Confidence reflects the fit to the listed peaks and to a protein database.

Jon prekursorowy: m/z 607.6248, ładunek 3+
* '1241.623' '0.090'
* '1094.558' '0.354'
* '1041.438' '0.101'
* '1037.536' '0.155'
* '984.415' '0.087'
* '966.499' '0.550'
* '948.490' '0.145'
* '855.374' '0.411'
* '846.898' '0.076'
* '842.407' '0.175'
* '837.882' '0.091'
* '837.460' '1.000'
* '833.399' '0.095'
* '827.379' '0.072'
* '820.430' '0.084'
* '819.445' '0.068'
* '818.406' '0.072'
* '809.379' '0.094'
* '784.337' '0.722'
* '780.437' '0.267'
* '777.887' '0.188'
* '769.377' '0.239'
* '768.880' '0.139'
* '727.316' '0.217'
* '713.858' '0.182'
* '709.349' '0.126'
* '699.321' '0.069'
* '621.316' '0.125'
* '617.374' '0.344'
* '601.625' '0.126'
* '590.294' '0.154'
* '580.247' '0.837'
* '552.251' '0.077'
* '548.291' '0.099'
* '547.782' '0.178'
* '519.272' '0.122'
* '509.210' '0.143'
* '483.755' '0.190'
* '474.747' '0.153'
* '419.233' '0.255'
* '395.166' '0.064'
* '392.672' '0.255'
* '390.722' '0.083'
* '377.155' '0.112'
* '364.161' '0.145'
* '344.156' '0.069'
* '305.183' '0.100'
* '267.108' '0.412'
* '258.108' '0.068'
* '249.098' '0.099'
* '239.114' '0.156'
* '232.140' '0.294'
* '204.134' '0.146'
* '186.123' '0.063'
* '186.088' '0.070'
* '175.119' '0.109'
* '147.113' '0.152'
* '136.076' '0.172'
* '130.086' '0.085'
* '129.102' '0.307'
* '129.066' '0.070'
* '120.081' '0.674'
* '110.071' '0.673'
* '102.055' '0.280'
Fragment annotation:
y1 147.113
y2 204.134
y3 305.183
y6 617.374
y7 780.437
y7^2 390.722
y8 837.460
y8^2 419.233
y9 966.499
y9^2 483.755
y10 1037.536
y10^2 519.272
y11 1094.558
y11^2 547.782
y12 1241.623
y12^2 621.316
y15^2 713.858
y16^2 777.887
y17^2 842.407
b2 267.108
b3 395.166
b5 509.210
b6 580.247
b7 727.316
b7^2 364.161
b8 784.337
b8^2 392.672
b9 855.374
b10 984.415
b11 1041.438
b16^2 809.379
b17^2 837.882
y1-18 129.102
y1-17 130.086
y2-18 186.123
y8-18 819.445
y8-17 820.430
y9-18 948.490
y9-18^2 474.747
y16-18^2 768.880
y16-17^2 769.377
y17-18^2 833.399
b2-18 249.098
b3-18 377.155
a2 239.114
a6 552.251
a7 699.321
a9 827.379
precursor-18^3 601.625
int(GA) 129.066
int(QG) 186.088
int(EQ) 258.108
Imm-E 102.055
Imm-H 110.071
Imm-F 120.081
Imm-Y 136.076
Peptide candidates:
1. HEQGGAFGAEGYGRVTGK [fairly confident]
Elemental formula: C78H117N25O26
Monoisotopic mass: 1819.8602 Da
Error: -4.2 ppm
Explained intensity: 93%
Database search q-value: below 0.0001
From protein: Acetolactate synthase (Amuc_1650, B2UM25)
Position in protein: 62-79
Organism: Akkermansia muciniphila
Observed mass: 1819.853 Da
Order taken from the database: G13-V15

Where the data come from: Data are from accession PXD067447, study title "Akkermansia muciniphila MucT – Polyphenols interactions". Species of origin: Akkermansia muciniphila ATCC BAA-835. The sample: strain: MucT (ATCC BAA-835); material: cells; medium: basal medium; treatment: vehicle control; time: 21 h. Proteolysis was carried out with trypsin. Mass spectrometer: Orbitrap Exploris 480. Fragmentation method: HCD.